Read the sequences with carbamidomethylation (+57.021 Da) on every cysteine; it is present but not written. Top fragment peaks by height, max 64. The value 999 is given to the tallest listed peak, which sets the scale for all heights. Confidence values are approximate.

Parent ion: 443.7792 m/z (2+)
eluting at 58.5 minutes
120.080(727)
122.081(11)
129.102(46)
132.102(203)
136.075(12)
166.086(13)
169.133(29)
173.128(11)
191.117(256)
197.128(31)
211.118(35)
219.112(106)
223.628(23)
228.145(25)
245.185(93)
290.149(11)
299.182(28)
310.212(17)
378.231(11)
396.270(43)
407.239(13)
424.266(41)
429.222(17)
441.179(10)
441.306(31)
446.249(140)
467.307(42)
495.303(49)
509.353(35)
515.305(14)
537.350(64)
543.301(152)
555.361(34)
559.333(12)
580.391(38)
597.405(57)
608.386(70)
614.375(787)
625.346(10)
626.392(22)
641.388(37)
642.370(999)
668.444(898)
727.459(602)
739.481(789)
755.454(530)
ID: FAARPVLL
Confidence in the match: 0.99
Calculated mass: 885.5436 Da; Share of listed intensity explained: 92%; Cleavages seen: 7 of 7; Protein: Phosphoinositide 3-kinase regulatory subunit 5 (PIK3R5, Q8WYR1); Position in protein: 665-672; Neutral mass: 885.544 Da; Order not shown by the fragments: none
Explained peaks: y1 (132.10), y2 (245.19), y4 (441.31), y5 (597.41), y6 (668.44), y7 (739.48), b2 (219.11), b3 (290.15), b4 (446.25), b4(2+) (223.63), b5 (543.30), b6 (642.37), b7 (755.45), b7(2+) (378.23), b4-NH3 (429.22), b6-NH3 (625.35), a2 (191.12), a5 (515.31), a6 (614.38), a7 (727.46), int PV-CO (169.13), int PV (197.13), int AR (228.15), int AAR (299.18), int PVL (310.21), int ARPV (424.27), immonium F (120.08)

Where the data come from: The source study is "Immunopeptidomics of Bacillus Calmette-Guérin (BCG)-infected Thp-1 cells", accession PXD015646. The study looks for mycobacterial peptides presented by HLA molecules on THP-1 macrophages infected with BCG, to find new tuberculosis vaccine antigens. HLA class I (W6/32) peptides were eluted from infected cells under several conditions (live or heat-killed BCG, with or without IFN-gamma plus anti-IL10, harvested at 1 or 7 days). Each sample was split into two HPLC fraction pools. Sample conditions: organism: Homo sapiens infected with Mycobacterium bovis BCG; strain: THP-1; material: macrophage-like cells (PMA-differentiated); treatment: infection with BCG-GFP; extract: HLA class I-bound peptides (W6/32 immunoprecipitation); fraction: pooled even HPLC fractions. Was there a digestion step? No, the peptides were measured without protease treatment. The instrument in this experiment was Orbitrap Fusion Lumos.